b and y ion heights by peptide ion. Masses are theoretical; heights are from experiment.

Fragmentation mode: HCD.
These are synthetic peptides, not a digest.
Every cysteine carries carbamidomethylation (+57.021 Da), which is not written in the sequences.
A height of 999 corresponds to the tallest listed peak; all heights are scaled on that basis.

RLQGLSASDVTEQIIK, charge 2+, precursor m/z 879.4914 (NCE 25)
- 147.11 : 200 [y1+]
- 260.20 : 450 [y2+]
- 373.28 : 160 [y3+]
- 501.34 : 260 [y4+]
- 564.80 : 160 [b11++]
- 629.33 : 160 [b12++]
- 630.38 : 40 [y5+]
- 693.35 : 999 [b13++]
- 731.43 : 50 [y6+]
- 749.90 : 769 [b14++]
- 806.44 : 290 [b15++]
- 830.50 : 340 [y7+]
- 928.48 : 509 [b9+]
- 1027.55 : 320 [b10+]
- 1128.60 : 140 [b11+]
- 1190.63 : 50 [y11+]
- 1257.64 : 330 [b12+]
- 1385.70 : 240 [b13+]
- 1498.79 : 330 [b14+]
- 1611.87 : 140 [b15+]

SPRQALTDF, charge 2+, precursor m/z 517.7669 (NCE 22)
- 166.09 : 579 [y1+]
- 270.65 : 20 [b5++]
- 281.11 : 799 [y2+]
- 327.19 : 50 [b6++]
- 341.19 : 30 [b3+]
- 377.71 : 140 [b7++]
- 382.16 : 350 [y3+]
- 435.23 : 809 [b8++]
- 469.25 : 30 [b4+]
- 474.25 : 30 [y8++]
- 540.29 : 210 [b5+]
- 653.37 : 809 [b6+]
- 694.34 : 40 [y6+]
- 754.42 : 999 [b7+]
- 869.45 : 709 [b8+]

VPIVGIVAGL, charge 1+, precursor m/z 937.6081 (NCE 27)
- 132.10 : 90 [y1+]
- 197.13 : 100 [b2+]
- 260.16 : 30 [y3+]
- 310.21 : 200 [b3+]
- 409.28 : 150 [b4+]
- 466.30 : 200 [b5+]
- 529.33 : 100 [y6+]
- 579.39 : 919 [b6+]
- 628.40 : 160 [y7+]
- 678.45 : 999 [b7+]
- 749.49 : 919 [b8+]
- 806.51 : 300 [b9+]
- 838.54 : 70 [y9+]

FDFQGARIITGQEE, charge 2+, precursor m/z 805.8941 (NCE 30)
- 148.06 : 346 [y1+]
- 263.10 : 692 [b2+]
- 277.10 : 410 [y2+]
- 405.16 : 115 [y3+]
- 410.17 : 179 [b3+]
- 411.70 : 38 [b7++]
- 462.18 : 115 [y4+]
- 468.24 : 64 [b8++]
- 538.23 : 77 [b4+]
- 563.23 : 320 [y5+]
- 575.31 : 64 [b10++]
- 595.25 : 26 [b5+]
- 601.31 : 64 [y11++]
- 603.82 : 51 [b11++]
- 667.85 : 64 [b12++]
- 676.31 : 64 [y6+]
- 732.36 : 90 [y13++]
- 822.39 : 282 [b7+]
- 935.47 : 333 [b8+]
- 945.50 : 205 [y8+]
- 1016.54 : 141 [y9+]
- 1048.56 : 999 [b9+]
- 1073.56 : 781 [y10+]
- 1149.61 : 525 [b10+]
- 1201.62 : 295 [y11+]
- 1206.63 : 295 [b11+]
- 1334.69 : 500 [b12+]
- 1348.69 : 115 [y12+]
- 1463.73 : 90 [b13+]

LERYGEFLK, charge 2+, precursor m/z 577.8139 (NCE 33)
- 147.11 : 729 [y1+]
- 243.13 : 40 [b2+]
- 260.20 : 250 [y2+]
- 374.68 : 60 [b6++]
- 399.24 : 80 [b3+]
- 407.27 : 110 [y3+]
- 448.22 : 70 [b7++]
- 456.75 : 80 [y7++]
- 521.27 : 30 [y8++]
- 562.30 : 20 [b4+]
- 593.33 : 30 [y5+]
- 619.32 : 50 [b5+]
- 748.36 : 889 [b6+]
- 756.39 : 50 [y6+]
- 895.43 : 999 [b7+]
- 912.49 : 30 [y7+]
- 1008.51 : 430 [b8+]
- 1041.54 : 30 [y8+]

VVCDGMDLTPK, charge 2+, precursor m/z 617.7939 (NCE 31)
- 147.11 : 100 [y1+]
- 199.14 : 340 [b2+]
- 244.17 : 480 [y2+]
- 345.21 : 200 [y3+]
- 359.17 : 60 [b3+]
- 458.30 : 110 [y4+]
- 518.73 : 240 [y9++]
- 568.26 : 50 [y10++]
- 573.32 : 130 [y5+]
- 704.36 : 30 [y6+]
- 761.39 : 320 [y7+]
- 876.41 : 440 [y8+]
- 1036.44 : 999 [y9+]
- 1135.51 : 70 [y10+]

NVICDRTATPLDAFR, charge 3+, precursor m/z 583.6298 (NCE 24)
- 214.12 : 150 [b2+]
- 327.20 : 30 [b3+]
- 359.70 : 110 [y6++]
- 393.22 : 30 [y3+]
- 410.22 : 20 [y7++]
- 508.25 : 30 [y4+]
- 516.25 : 20 [b9++]
- 621.34 : 20 [y5+]
- 631.83 : 30 [y11++]
- 711.84 : 280 [y12++]
- 718.39 : 150 [y6+]
- 768.39 : 999 [y13++]
- 817.92 : 20 [y14++]
- 819.44 : 30 [y7+]
- 930.45 : 20 [b8+]
- 1031.49 : 40 [b9+]